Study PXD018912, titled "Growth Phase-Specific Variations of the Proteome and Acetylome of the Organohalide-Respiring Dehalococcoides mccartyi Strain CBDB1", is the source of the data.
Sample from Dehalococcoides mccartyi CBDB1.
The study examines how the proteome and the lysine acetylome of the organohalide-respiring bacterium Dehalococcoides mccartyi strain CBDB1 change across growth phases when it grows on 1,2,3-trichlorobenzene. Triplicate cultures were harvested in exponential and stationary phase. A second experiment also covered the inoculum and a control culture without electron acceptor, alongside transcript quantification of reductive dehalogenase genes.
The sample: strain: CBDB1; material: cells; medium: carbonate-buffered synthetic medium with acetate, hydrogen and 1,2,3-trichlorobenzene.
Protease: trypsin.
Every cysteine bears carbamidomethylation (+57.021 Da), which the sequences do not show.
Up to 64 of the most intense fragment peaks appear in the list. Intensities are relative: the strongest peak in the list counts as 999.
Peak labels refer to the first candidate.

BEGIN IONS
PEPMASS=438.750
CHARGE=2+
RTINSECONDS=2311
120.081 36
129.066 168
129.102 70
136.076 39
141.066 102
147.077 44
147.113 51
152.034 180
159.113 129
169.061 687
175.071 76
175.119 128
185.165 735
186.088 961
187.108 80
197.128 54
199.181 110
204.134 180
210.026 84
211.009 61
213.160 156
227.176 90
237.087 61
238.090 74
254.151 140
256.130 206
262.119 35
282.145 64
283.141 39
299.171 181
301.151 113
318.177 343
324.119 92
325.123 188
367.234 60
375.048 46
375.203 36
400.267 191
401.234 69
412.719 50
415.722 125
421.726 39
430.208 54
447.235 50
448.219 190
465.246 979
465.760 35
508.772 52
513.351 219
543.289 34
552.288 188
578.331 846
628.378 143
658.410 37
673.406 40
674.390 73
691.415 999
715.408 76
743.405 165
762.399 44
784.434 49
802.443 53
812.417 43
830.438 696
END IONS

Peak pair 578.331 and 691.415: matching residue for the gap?
The two peaks differ by 113.084; this matches leucine or isoleucine (L/I), residue mass 113.084.

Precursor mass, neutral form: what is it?
From (m/z − 1.00728) × 2 we get 875.485 Da.

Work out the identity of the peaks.
mz,ion
147.113,y1
204.134,y2
318.177,y3
465.246,y4
578.331,y5
691.415,y6
186.088,b2
299.171,b3
129.102,y1-H2O
187.108,y2-NH3
301.151,y3-NH3
447.235,y4-H2O
448.219,y4-NH3
674.390,y6-NH3
802.443,y7-NH3
169.061,b2-NH3
282.145,b3-NH3
199.181,int. LI-CO
227.176,int. LI
262.119,int. FN
375.203,int. IFN
120.081,immonium F

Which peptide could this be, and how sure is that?
GQLIFNGK
ID confidence: very strong, 99%

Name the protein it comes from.
Iron-regulated ABC transporter, atp-binding protein, SufC (sufC, A0A916KMC0), residues 63 to 70.

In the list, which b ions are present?
b2 and b3.

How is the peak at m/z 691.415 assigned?
The peak at m/z 691.415 comes from y6, that is, the last 6 residues (LIFNGK), charge 1+.